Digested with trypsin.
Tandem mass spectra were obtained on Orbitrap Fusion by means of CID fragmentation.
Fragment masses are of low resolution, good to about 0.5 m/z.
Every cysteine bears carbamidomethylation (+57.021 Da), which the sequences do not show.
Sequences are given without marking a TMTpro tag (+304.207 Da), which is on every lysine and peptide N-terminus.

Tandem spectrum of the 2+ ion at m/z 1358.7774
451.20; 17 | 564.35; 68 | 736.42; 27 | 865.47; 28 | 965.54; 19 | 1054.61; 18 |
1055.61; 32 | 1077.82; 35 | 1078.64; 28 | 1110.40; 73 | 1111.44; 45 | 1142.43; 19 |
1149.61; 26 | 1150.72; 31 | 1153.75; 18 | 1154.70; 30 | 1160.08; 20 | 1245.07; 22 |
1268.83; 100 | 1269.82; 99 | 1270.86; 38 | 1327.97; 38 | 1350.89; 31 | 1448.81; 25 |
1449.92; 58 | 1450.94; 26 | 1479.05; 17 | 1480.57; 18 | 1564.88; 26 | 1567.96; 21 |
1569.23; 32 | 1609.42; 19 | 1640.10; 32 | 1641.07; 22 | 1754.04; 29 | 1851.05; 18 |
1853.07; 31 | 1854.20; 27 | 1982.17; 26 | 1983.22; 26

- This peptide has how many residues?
  The peptide is 17 residues long.

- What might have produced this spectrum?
  MKGEVDVSLANVEGDLK (prob. 99%)

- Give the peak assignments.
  {"y1 +K": 451.20, "y2 +L": 564.35, "y4 +GD": 736.42, "y5 +E": 865.47, "y8 +ANV": 1149.61, "y11 +VSL": 1448.81, "b4": 1054.61, "b5 +V": 1153.75, "b6 +D": 1268.83, "b9 +VSL": 1567.96, "b6 iso1": 1269.82}

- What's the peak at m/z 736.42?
  That's y4 at m/z 736.42, in other words the last 4 residues (GDLK), charge 1+.

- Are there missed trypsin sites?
  Yes: after K2 (1 in all).

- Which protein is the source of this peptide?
  Neuroblast differentiation-associated protein AHNAK (AHNAK, Q09666), residues 3233 to 3249.